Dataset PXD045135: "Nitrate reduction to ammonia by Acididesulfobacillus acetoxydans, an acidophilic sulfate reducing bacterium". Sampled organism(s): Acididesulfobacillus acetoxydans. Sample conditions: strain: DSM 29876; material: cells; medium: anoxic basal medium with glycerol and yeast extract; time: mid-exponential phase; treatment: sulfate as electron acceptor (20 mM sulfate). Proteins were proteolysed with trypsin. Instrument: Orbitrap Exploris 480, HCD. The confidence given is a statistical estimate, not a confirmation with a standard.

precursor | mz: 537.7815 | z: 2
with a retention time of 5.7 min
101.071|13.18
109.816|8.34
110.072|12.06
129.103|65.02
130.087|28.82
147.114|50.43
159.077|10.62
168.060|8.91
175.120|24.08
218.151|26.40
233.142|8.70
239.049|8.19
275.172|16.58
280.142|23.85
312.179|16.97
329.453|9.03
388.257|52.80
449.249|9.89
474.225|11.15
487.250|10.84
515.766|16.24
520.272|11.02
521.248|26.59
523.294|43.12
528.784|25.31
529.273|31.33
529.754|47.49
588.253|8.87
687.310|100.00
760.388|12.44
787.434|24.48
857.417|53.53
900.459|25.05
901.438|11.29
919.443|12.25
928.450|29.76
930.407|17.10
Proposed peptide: TGRAEGDLGAK [very strong, 99%]
Modifications: none; Error: +1.8 ppm; Intensity explained: 58%; Backbone bonds with an ion: 6 of 10; From protein: Protein FixC (DEACI_2543, A0A8S0VXG4); Residues: 144-154; Organism: Acididesulfobacillus acetoxydans; Observed mass: 1073.548 Da; Order taken from the database: T1-G2, A4-D7
Fragment annotation: 147.114: y1 | 218.151: y2 | 275.172: y3 | 388.257: y4 | 760.388: y8 | 159.077: b2 | 687.310: b7 | 857.417: b9 | 928.450: b10 | 129.103: y1-H2O | 130.087: y1-NH3 | 900.459: a10 | 528.784: precursor-H2O^2 | 529.273: precursor-NH3^2